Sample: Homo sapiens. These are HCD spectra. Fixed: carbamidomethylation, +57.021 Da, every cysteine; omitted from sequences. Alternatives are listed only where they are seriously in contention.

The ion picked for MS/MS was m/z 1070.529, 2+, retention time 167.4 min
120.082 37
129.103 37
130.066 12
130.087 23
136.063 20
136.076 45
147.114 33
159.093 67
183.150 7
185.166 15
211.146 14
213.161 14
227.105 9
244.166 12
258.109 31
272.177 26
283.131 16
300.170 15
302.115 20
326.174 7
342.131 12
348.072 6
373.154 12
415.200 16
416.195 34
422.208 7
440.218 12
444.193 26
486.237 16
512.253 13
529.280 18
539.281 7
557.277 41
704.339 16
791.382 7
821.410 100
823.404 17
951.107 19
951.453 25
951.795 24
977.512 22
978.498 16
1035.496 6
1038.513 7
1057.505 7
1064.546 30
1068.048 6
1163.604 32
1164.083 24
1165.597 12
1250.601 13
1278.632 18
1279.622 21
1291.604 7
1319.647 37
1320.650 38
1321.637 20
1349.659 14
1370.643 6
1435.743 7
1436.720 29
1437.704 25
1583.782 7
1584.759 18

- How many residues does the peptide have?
  It has 20 residues.

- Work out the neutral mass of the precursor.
  By the relation M = (m/z − 1.00728) × 2, M is 2139.043 Da.

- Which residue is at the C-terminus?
  T, that is, threonine.

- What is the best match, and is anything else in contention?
  AADWLFSADVSRPPGSTVYT
Confidence in the match: 0.99

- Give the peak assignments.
  120.082: imm(F); 136.076: imm(Y); 159.093: imm(W); 258.109: b3; 283.131: y2; 302.115: internal DW; 373.154: internal ADW; 415.200: internal DWL; 416.195: a4; 440.218: internal PPGST; 444.193: b4; 486.237: internal ADWL; 529.280: a5; 557.277: b5; 704.339: b6; 791.382: b7; 821.410: y8; 977.512: y9; 1064.546: y10; 1163.604: y11; 1278.632: y12; 1319.647: b12; 1320.650: b12+i; 1349.659: y13; 1436.720: y14; 1583.782: y15

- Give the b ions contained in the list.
  b3, b4, b5, b6, b7 and b12.

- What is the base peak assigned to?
  m/z 821.410 is labelled y8, which refers to the last 8 residues (PPGSTVYT), charge 1+.